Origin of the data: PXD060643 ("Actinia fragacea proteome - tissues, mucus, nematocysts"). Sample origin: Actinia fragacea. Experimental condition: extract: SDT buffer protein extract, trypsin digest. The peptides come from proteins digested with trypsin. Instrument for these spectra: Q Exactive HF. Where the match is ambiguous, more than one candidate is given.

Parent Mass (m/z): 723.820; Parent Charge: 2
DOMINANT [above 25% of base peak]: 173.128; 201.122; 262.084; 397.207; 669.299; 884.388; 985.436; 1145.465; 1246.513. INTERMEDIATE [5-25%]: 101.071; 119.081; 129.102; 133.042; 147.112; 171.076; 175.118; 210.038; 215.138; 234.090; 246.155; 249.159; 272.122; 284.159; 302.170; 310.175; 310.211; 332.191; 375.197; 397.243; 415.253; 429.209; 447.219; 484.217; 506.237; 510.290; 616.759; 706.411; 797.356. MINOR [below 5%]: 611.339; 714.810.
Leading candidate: TVTC[Carbamidomethyl]TSQYMEAR (very high)
Mods: carbamidomethylation on C4
Elemental formula: C58H95N17O22S2
Calculated monoisotopic mass: 1445.6279 Da
Share of listed intensity explained: 71%
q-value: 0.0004
From protein: ZP domain-containing protein-like (LOC116286477, A0A6P8H8V9)
Precursor neutral mass: 1445.625 Da
Peptide ends: one end was not made by the enzyme
Order not fixed by the main ion series: T1-V2
Interpreted peaks:
101.07 → imm Q
133.04 → imm C(cam)
173.13 → a2
175.12 → y1
201.12 → b2
234.09 → internal-TC[Carbamidomethyl]-CO
246.16 → y2
262.08 → internal-TC[Carbamidomethyl]
284.16 → b3-H2O
302.17 → b3
375.20 → y3
484.22 → y8-H2O²⁺
506.24 → y4
669.30 → y5
714.81 → parent-H2O²⁺
797.36 → y6
884.39 → y7
985.44 → y8
1145.47 → y9
1246.51 → y10